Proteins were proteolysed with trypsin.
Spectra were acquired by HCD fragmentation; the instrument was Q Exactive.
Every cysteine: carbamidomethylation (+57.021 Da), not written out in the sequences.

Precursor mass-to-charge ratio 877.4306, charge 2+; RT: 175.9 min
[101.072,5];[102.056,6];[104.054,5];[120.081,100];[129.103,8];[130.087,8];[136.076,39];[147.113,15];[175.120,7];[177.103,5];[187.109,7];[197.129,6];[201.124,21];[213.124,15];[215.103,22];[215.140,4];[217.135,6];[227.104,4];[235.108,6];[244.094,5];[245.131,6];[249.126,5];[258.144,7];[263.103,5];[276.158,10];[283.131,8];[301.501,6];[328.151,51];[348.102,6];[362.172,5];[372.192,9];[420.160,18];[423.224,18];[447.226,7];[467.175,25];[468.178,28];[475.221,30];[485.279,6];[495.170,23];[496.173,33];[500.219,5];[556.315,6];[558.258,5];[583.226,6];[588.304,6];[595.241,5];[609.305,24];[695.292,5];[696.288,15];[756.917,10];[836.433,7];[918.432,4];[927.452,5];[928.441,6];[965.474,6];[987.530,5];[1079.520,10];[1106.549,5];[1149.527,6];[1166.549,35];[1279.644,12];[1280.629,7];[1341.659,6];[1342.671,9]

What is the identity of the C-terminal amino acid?
The residue is lysine (K).

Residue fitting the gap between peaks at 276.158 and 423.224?
Delta = 147.066; match: phenylalanine (F) (residue mass 147.068).

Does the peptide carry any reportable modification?
Yes, report acetylation on the N-terminus.

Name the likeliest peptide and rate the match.
(ac)-AVDFLSNENIWFEK
Probability correct: 90%

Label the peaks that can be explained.
immonium F (120.081) | b3 (328.151) | y9 (1166.549) | b4 (475.221) | y4 (609.305) | internal-VD (215.103) | internal-LS (201.124) | y3 (423.224) | b2 (213.124) | y1 (147.113) | y10 (1279.644) | y8 (1079.520) | y2 (276.158) | y1-H2O (129.103) | y1-NH3 (130.087) | y2-H2O (258.144) | internal-VD-CO (187.109) | a4 (447.226) | y6 (836.433) | immonium E (102.056) | b5 (588.304) | internal-DF-CO (235.108) | y9-NH3 (1149.527) | y7 (965.474) | internal-VDF (362.172) | internal-DF (263.103) | internal-NE (244.094)

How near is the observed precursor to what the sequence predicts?
Error +6.1 ppm vs. calculated m/z 877.4252.

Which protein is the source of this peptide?
Elongation factor 1-delta (EEF1D, A0A8V0Y744, Gallus gallus), residues 436 to 449.

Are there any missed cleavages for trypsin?
None present.